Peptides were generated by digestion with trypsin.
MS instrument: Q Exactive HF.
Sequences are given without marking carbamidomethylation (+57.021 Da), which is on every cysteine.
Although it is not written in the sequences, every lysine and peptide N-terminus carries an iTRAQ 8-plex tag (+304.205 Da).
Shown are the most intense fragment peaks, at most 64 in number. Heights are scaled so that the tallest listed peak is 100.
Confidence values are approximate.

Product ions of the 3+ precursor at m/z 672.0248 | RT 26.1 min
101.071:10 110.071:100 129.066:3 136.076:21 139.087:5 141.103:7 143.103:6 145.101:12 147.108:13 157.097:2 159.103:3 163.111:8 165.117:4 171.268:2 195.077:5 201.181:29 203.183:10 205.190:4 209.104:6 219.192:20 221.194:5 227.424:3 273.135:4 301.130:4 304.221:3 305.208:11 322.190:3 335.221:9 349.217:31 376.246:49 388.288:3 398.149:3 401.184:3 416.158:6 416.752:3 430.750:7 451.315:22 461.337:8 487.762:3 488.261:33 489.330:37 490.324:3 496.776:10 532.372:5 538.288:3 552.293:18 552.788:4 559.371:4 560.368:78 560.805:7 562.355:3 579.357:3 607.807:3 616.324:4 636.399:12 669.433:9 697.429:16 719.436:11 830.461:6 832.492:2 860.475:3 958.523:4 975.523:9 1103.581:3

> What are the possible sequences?
AIAHYDQQM[+15.9949]GQK
How sure: 0.99

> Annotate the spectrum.
101.071 (imm Q); 110.071 (imm H); 136.076 (imm Y); 209.104 (AH internal); 273.135 (HY-CO internal); 301.130 (HY internal); 349.217 (b4^2+); 376.246 (b1); 416.158 (HYD internal); 430.750 (b5^2+); 451.315 (y1); 461.337 (a2); 488.261 (b6^2+); 489.330 (b2); 532.372 (a3); 552.293 (b7^2+); 560.368 (b3); 562.355 (y2-NH3); 607.807 (b8-NH3^2+); 616.324 (b8^2+); 636.399 (y3); 669.433 (a4); 697.429 (b4); 719.436 (y4-CH4SO); 975.523 (b6); 1103.581 (b7)

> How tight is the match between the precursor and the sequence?
That is an error of -1.9 ppm, since the calculated m/z is 672.0260.

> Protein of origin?
GB1/RHD3-type G domain-containing protein (LOC102170144, A0A452FG86), residues 331 to 342; number of other genes with the same peptide: 1.

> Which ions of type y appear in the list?
y1 and y3.